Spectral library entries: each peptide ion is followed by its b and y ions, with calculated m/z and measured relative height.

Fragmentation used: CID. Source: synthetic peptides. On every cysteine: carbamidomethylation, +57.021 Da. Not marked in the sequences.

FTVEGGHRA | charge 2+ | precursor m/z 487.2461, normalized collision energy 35
220.622 25 y4++
246.156 9 y2+
249.123 30 b2+
313.654 7 y6++
348.192 4 b3+
363.188 86 y7++
364.672 2 b7++
383.215 12 y3+
413.712 39 y8++
440.236 21 y4+
442.722 56 b8++
477.234 99 b4+
497.258 98 y5+
534.256 2 b5+
591.277 2 b6+
626.300 100 y6+
725.369 68 y7+
728.336 7 b7+
826.417 4 y8+

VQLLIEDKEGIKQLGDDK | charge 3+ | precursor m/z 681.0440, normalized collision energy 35
228.134 8 b2+
262.140 8 y2+
341.218 7 b3+
434.188 2 y4+
454.302 2 b4+
487.269 7 y9++
547.272 2 y5+
551.791 1 y10++
567.386 3 b5+
615.838 6 y11++
673.352 4 y12++
737.873 5 y13++
794.415 29 y14++
803.426 2 y7+
804.472 2 b14++
811.456 2 b7+
850.957 41 y15++
890.496 37 b16++
907.499 100 y16++
948.010 3 b17++
971.528 4 y17++
973.531 2 y9+
1068.594 2 b9+
1102.574 1 y10+
1230.669 1 y11+
1238.699 1 b11+

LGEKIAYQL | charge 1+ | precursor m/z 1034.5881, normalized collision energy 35
428.250 12 b4+
541.334 29 b5+
607.345 3 y5+
612.372 32 b6+
735.440 10 y6+
775.435 100 b7+
864.483 4 y7+
903.493 88 b8+
921.504 6 y8+

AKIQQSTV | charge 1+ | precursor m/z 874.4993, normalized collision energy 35
306.166 3 y3+
313.223 4 b3+
434.225 15 y4+
441.282 36 b4+
562.283 28 y5+
569.341 47 b5+
656.373 47 b6+
675.367 25 y6+
757.420 100 b7+
803.462 10 y7+

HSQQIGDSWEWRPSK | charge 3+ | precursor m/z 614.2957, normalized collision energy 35
225.098 9 b2+
244.153 1 y4++
297.653 3 b5++
326.164 3 b6++
331.198 19 y3+
337.193 19 y5++
353.157 3 b3+
401.714 6 y6++
427.194 3 b8++
481.215 12 b4+
487.299 18 y4+
494.754 13 y7++
538.270 93 y8++
584.755 1 b10++
594.299 15 b5+
595.783 7 y9++
624.294 6 y10++
651.321 4 b6+
673.378 49 y5+
680.836 4 y11++
744.865 6 y12++
755.845 34 b12++
766.348 40 b7+
802.421 45 y6+
804.371 3 b13++
808.894 28 y13++
847.887 10 b14++
852.410 100 y14++
853.380 31 b8+
988.500 7 y7+
1039.459 7 b9+
1075.532 7 y8+
1168.502 10 b10+
1247.580 4 y10+

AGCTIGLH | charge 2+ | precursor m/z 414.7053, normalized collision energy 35
129.066 4 b2+
156.077 13 y1+
269.161 4 y2+
289.096 33 b3+
326.182 51 y3+
350.676 100 y6++
379.187 11 y7++
390.144 9 b4+
439.266 24 y4+
503.228 16 b5+
540.314 57 y5+
560.250 1 b6+
673.334 5 b7+
700.345 11 y6+
757.366 4 y7+

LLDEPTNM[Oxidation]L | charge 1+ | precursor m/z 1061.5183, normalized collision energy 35
393.180 3 y3+
471.245 2 b4+
494.228 2 y4+
591.281 100 y5+
669.345 5 b6+
720.323 8 y6+
783.388 12 b7+
835.350 6 y7+
930.424 19 b8+
948.434 1 y8+

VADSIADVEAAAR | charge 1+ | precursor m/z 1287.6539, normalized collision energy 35
388.230 6 y4+
486.256 1 b5+
517.273 1 y5+
616.341 47 y6+
731.368 3 y7+
802.405 1 y8+
915.489 2 y9+
1002.521 100 y10+
1117.548 9 y11+

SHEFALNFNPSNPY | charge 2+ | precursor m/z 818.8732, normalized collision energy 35
279.134 38 y2+
393.177 4 y3+
501.209 2 b4+
572.246 5 b5+
577.262 42 y5+
579.272 1 b10++
622.788 2 b11++
679.810 10 b12++
685.330 17 b6+
691.305 15 y6+
728.336 16 b13++
799.373 6 b7+
838.373 3 y7+
946.442 21 b8+
952.416 14 y8+
1060.485 52 b9+
1065.500 4 y9+
1136.537 3 y10+
1157.537 2 b10+
1244.569 7 b11+
1358.612 100 b12+

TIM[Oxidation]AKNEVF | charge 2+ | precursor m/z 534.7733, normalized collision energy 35
166.086 23 y1+
215.139 23 b2+
265.155 12 y2+
362.174 10 b3+
394.197 3 y3+
402.700 18 b7++
427.707 42 y7++
433.212 7 b4+
452.234 100 b8++
484.250 6 y8++
508.240 4 y4+
561.307 5 b5+
636.335 8 y5+
675.349 3 b6+
707.372 24 y6+
804.392 32 b7+
854.408 88 y7+
903.460 67 b8+

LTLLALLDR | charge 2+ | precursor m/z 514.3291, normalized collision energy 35
175.119 10 y1+
215.139 19 b2+
258.661 2 y4++
290.146 29 y2+
294.179 2 y5++
328.223 16 b3+
403.230 45 y3+
407.263 13 y7++
441.307 34 b4+
457.787 4 y8++
587.351 100 y5+
625.428 27 b6+
700.435 44 y6+
738.512 25 b7+
813.519 63 y7+
853.539 7 b8+
914.567 5 y8+

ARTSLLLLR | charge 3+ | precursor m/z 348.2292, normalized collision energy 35
175.119 12 y1+
201.147 28 y3++
208.616 2 b4++
228.146 1 b2+
257.689 28 y4++
265.158 12 b5++
288.203 33 y2+
314.231 6 y5++
321.700 85 b6++
329.193 4 b3+
357.747 1 y6++
378.242 46 b7++
401.287 100 y3+
408.271 2 y7++
416.225 7 b4+
434.784 10 b8++
514.371 21 y4+
529.309 35 b5+
642.393 15 b6+

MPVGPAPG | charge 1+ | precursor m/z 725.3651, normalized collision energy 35
244.129 1 y3+
328.169 4 b3+
341.182 6 y4+
385.190 3 b4+
398.203 21 y5+
482.243 2 b5+
497.272 6 y6+
553.280 100 b6+
594.325 13 y7+
650.333 4 b7+